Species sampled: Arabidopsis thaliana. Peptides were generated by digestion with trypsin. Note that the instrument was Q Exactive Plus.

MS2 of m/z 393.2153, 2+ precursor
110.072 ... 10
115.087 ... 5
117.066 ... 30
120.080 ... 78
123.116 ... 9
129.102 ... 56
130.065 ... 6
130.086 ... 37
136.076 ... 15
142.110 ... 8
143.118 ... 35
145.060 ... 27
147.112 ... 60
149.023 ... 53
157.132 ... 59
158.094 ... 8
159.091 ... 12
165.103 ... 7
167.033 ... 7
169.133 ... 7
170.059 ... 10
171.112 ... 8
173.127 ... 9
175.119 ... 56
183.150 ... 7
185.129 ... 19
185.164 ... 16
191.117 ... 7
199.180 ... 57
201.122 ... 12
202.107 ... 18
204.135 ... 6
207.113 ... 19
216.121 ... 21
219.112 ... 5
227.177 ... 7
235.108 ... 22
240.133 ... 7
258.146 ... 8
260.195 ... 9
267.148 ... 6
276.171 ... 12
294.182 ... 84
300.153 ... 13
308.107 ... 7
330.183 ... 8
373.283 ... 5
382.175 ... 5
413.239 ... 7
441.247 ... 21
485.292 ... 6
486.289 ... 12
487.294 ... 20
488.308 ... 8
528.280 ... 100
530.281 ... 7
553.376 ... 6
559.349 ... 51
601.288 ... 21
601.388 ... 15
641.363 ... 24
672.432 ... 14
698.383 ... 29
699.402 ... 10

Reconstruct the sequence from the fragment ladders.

The precursor ion (m/z 393.2153, charge 2+) has a neutral mass of 784.416 Da.

y ions: C-terminus first, starting mass water plus a proton (19.018):
y1 147.112: +128.094 = K
y2 294.182: +147.070 = F
y3 441.247: +147.065 = F
y4 528.280: +87.033 = S
y5 641.363: +113.083 = L/I
y6 698.383: +57.020 = G
The last y ion falls 87.04 short of MH+, which corresponds to S

Series: b; read from: N-terminus; start: a proton (1.007):
b2 145.060: +144.053 = a gap that could be G + S
b3 258.146: +113.086 = L/I

The matching sequence is SGISFFK, which has a calculated mass of 784.412 Da. The mass differences alone cannot distinguish L from I.

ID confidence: almost certain, 99%
Peak assignments: a2 at 117.066 | imm. F at 120.080 | y1-H2O at 129.102 | y1-NH3 at 130.086 | b2 at 145.060 | y1 at 147.112 | b3-H2O at 240.133 | b3 at 258.146 | y2-H2O at 276.171 | y2 at 294.182 | internal SFF at 382.175 | y3 at 441.247 | y4 at 528.280 | y5 at 641.363 | y6 at 698.383